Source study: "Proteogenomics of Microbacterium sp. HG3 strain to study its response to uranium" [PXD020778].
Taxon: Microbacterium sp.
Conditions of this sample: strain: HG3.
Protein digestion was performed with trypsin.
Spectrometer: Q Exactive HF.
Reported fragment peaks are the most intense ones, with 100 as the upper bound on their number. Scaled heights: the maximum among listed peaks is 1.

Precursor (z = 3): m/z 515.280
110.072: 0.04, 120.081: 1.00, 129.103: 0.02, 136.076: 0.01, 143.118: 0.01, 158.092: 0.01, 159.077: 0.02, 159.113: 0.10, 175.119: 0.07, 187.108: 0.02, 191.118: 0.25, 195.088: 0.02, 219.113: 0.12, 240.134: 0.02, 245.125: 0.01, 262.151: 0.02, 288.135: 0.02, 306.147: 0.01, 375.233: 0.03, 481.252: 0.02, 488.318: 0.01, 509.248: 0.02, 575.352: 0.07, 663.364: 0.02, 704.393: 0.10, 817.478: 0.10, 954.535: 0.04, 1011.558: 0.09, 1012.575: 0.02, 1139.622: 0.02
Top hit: FASVQGHLESILSR (prob. 99%)
Calculated monoisotopic mass: 1542.8154 Da | Bonds covered: 12 of 13
What each peak is:
immonium H: 110.072
immonium F: 120.081
y1-NH3: 158.092
internal AS: 159.077
internal SV-CO: 159.113
y1: 175.119
internal SV: 187.108
a2: 191.118
internal GH: 195.088
b2: 219.113
y2-NH3: 245.125
y2: 262.151
b3-H2O: 288.135
b3: 306.147
y3: 375.233
y4: 488.318
y5: 575.352
y12^2+: 663.364
y6: 704.393
y7: 817.478
y8: 954.535
y9: 1011.558
y10: 1139.622